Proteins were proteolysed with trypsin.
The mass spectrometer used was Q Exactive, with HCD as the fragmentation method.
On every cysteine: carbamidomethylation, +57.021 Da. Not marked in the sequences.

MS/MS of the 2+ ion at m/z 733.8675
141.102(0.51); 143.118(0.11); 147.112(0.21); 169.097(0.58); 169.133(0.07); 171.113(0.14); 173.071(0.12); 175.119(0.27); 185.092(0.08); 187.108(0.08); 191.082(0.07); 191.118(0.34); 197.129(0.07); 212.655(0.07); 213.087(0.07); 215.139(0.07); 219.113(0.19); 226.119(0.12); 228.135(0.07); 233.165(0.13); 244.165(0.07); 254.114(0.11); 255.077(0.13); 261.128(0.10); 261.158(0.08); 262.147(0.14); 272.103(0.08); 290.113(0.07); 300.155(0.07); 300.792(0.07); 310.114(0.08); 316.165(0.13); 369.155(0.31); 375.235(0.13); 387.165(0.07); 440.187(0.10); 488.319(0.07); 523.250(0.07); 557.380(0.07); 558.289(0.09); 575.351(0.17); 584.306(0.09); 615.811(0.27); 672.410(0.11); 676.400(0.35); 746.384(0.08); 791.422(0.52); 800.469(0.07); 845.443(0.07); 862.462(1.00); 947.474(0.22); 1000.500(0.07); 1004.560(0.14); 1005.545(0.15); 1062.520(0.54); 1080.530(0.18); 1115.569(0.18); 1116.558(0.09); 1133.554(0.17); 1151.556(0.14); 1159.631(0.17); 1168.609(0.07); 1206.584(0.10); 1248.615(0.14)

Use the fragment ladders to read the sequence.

The 2+ precursor ion, m/z 733.8675, has neutral mass 1465.720 Da.

y series (read from the C-terminus; start 19.018, water plus a proton):
y1 175.119: +156.101 = R
y2 262.147: +87.028 = S
y3 375.235: +113.088 = L/I
y4 488.319: +113.084 = L/I
y5 575.351: +87.032 = S
y6 676.400: +101.049 = T
y7 791.422: +115.022 = D
y8 862.462: +71.040 = A
y ion 1080.530: +218.068 = a gap that may be A + M(+15.99), or M + S (this step gives no order)
y ion 1248.615: +168.085 = a gap that may be A + P (this step gives no order)
Remainder from the last y ion to MH+: 218.11 = a gap that may be A + F (this step gives no order)

b-ion series, N-terminus onward, starting at 1.007 (a proton):
b2 219.113: +218.106 = a gap that may be A + F (this step gives no order)
b3 316.165: +97.052 = P

From b 316.165, y 1080.530 and the neutral mass: 71.04 = A

That gives <218.106>PA<218.068>ADTSLLSR; these steps do not settle the rest. L is written for L/I.

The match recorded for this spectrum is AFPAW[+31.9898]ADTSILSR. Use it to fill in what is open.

The gap of 218.106 is AF, calculated 218.106.
The gap of 218.068 is W[+31.9898], calculated 218.069.
Total: 1465.720 Da calculated, 1465.720 Da from the precursor.

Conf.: 90%
Peak labels:
| m/z | ion |
|---|---|
| 175.119 | y(1) |
| 262.147 | y(2) |
| 375.235 | y(3) |
| 488.319 | y(4) |
| 575.351 | y(5) |
| 676.400 | y(6) |
| 791.422 | y(7) |
| 862.462 | y(8) |
| 1080.530 | y(9) |
| 1248.615 | y(11) |
| 219.113 | b(2) |
| 316.165 | b(3) |
| 845.443 | y(8)-NH3 |
| 1062.520 | y(9)-H2O |
| 1133.554 | y(10)-H2O |
| 615.811 | y(11)-H2O++ |
| 191.118 | a(2) |
| 141.102 | internal PA-CO |
| 169.097 | internal PA |
| 290.113 | internal AW[+31.9898] |
| 387.165 | internal PAW[+31.9898] |